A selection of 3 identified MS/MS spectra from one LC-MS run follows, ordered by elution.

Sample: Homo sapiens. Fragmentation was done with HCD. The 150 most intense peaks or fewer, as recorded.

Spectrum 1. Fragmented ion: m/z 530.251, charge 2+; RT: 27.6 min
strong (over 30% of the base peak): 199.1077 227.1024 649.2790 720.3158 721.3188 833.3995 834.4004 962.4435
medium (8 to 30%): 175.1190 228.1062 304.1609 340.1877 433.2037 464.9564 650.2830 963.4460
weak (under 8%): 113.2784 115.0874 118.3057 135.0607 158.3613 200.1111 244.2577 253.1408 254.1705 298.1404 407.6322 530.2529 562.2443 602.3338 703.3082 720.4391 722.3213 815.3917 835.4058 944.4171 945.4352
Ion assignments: y1+ +R at 175.12, y2+ +E at 304.16, y3+ +E at 433.20, y4+ +E at 562.24, y5+ +S at 649.28, y6+ +A at 720.32, y7+ +I at 833.40, y8+ +E at 962.44, b2+ +PE at 227.10, b3+ +I at 340.19, y7-H2O+ at 815.39, a2+ at 199.11, parent++ at 530.25, a2+ isotope at 200.11, b2+ isotope at 228.11, y5+ isotope at 650.28, y6+ isotope at 721.32, y6+ 2nd isotope at 722.32, y7+ isotope at 834.40, y7+ 2nd isotope at 835.41, y8+ isotope at 963.45
Match: PEIASEEER 99%

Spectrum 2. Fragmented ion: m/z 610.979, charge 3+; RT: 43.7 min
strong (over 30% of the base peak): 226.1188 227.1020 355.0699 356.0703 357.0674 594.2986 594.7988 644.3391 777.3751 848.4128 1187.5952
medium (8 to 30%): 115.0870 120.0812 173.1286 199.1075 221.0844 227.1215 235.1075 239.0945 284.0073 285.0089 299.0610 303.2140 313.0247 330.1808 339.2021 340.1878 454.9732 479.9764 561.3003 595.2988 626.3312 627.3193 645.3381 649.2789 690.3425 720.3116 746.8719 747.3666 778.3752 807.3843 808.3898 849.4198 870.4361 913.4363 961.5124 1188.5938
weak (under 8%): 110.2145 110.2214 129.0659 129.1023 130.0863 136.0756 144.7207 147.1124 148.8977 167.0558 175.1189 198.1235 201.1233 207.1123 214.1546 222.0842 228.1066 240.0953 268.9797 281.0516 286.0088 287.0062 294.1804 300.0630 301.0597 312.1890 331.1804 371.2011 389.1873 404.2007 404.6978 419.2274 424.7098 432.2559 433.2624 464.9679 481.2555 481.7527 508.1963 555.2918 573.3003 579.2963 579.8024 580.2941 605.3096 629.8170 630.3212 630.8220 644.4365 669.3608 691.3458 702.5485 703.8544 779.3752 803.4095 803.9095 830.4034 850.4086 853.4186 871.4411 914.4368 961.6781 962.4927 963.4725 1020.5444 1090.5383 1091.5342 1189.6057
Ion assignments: y1+ +K at 147.11, y2+ +R at 303.21, y3+ +E at 432.26, y4+ +E at 561.30, y5+ +E at 690.34, y6+ +S at 777.38, y6++ at 389.19, y7+ +A at 848.41, y7++ at 424.71, y8++ +I at 481.26, y9+ +E at 1090.54, y10+ +P at 1187.60, y10++ at 594.30, y11++ +A at 629.82, y13++ +SF at 746.87, y14++ +I at 803.41, b2+ +PQ at 226.12, b3+ +I at 339.20, b5+ +SF at 573.30, b6+ +A at 644.34, b8+ +PE at 870.44, y1-H2O+ at 129.10, y1-NH3+ at 130.09, y7-H2O+ at 830.40, b5-H2O+ at 555.29, b6-H2O+ at 626.33, b6-NH3+ at 627.32, b8-NH3+ at 853.42, a2+ at 198.12, parent-NH3+++ at 605.31, internal IS-CO at 173.13, internal PE-CO at 199.11, internal IS at 201.12, internal SF-CO at 207.11, internal PE at 227.10, internal SF at 235.11, internal PEI at 340.19, internal ISFA at 419.23, imm. F at 120.08, b2+ isotope at 227.12, internal PE isotope at 228.11, y3+ isotope at 433.26, y8++ isotope at 481.75, y10++ isotope at 594.80, y10++ 2nd isotope at 595.30, y11++ isotope at 630.32, y11++ 2nd isotope at 630.82, b6+ isotope at 645.34, y5+ isotope at 691.35, y6+ isotope at 778.38, y6+ 2nd isotope at 779.38, y14++ isotope at 803.91, y7+ isotope at 849.42, b8+ isotope at 871.44, y9+ isotope at 1091.53, y10+ isotope at 1188.59, y10+ 2nd isotope at 1189.61
Match: PQISFAPEIASEEERK 99%

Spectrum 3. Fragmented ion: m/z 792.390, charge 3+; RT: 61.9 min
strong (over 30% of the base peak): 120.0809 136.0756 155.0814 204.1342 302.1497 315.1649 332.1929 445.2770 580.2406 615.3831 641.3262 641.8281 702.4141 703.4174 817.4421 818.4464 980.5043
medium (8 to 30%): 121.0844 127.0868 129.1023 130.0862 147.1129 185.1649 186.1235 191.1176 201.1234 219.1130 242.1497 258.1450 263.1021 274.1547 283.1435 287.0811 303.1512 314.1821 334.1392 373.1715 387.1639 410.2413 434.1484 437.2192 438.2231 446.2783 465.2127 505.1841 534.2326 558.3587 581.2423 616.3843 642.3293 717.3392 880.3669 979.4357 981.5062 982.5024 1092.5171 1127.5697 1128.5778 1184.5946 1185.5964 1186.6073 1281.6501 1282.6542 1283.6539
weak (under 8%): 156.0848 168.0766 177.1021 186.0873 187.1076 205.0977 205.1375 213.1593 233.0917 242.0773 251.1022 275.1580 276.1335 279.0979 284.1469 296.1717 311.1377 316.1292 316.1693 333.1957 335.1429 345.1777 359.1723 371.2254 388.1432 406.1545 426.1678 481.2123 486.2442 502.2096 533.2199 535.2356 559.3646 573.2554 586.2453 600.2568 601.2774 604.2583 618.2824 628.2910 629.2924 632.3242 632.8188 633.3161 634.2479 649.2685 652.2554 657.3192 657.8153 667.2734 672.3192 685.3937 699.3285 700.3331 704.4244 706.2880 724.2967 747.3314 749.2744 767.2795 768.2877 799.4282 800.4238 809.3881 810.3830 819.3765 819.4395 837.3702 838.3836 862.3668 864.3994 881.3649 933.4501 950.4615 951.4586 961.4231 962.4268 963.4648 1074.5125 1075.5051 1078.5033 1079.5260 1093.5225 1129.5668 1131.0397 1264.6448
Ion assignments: y1+ +K at 147.11, y2+ +G at 204.13, y3+ +Q at 332.19, y4+ +L at 445.28, y5+ +L at 558.36, y6+ +G at 615.38, y7+ +S at 702.41, y8+ +D at 817.44, y9+ +Y at 980.50, y10+ +F at 1127.57, y11+ +G at 1184.59, y12+ +P at 1281.65, y12++ at 641.33, b2+ +[Acetyl]-LC[Carbamidomethyl] at 316.13, y1-H2O+ at 129.10, y1-NH3+ at 130.09, y2-H2O+ at 186.12, y2-NH3+ at 187.11, y3-H2O+ at 314.18, y3-NH3+ at 315.16, y7-NH3+ at 685.39, y8-H2O+ at 799.43, y12-H2O++ at 632.32, y12-NH3++ at 632.82, internal PG-CO at 127.09, internal PG at 155.08, internal GF-CO at 177.10, internal QG at 186.09, internal FA-CO at 191.12, internal GF at 205.10, internal FA at 219.11, internal LQ at 242.15, internal YD-CO at 251.10, internal SGL at 258.15, internal FD at 263.10, internal GFA at 276.13, internal YD at 279.10, internal FY-CO at 283.14, internal PGF at 302.15, internal FY at 311.14, internal AFD at 334.14, internal DSGL at 373.17, internal FYD at 426.17, internal PGFY at 465.21, internal PGFYD at 580.24, internal PGFYDS at 667.27, imm. F at 120.08, imm. Y at 136.08, imm. F isotope at 121.08, internal PG isotope at 156.08, y2+ isotope at 205.14, internal FY-CO isotope at 284.15, internal PGF isotope at 303.15, y3-NH3+ isotope at 316.17, y3+ isotope at 333.20, internal AFD isotope at 335.14, y4+ isotope at 446.28, y5+ isotope at 559.36, internal PGFYD isotope at 581.24, y6+ isotope at 616.38, y12-NH3++ isotope at 633.32, y12++ isotope at 641.83, y12++ 2nd isotope at 642.33, y7+ isotope at 703.42, y7+ 2nd isotope at 704.42, y8+ isotope at 818.45, y9+ isotope at 981.51, y9+ 2nd isotope at 982.50, y10+ isotope at 1128.58, y11+ isotope at 1185.60, y11+ 2nd isotope at 1186.61, y12+ isotope at 1282.65, y12+ 2nd isotope at 1283.65
Match: [Acetyl]-LC[Carbamidomethyl]QGFAFDIPGFYDSGLLQGK 90%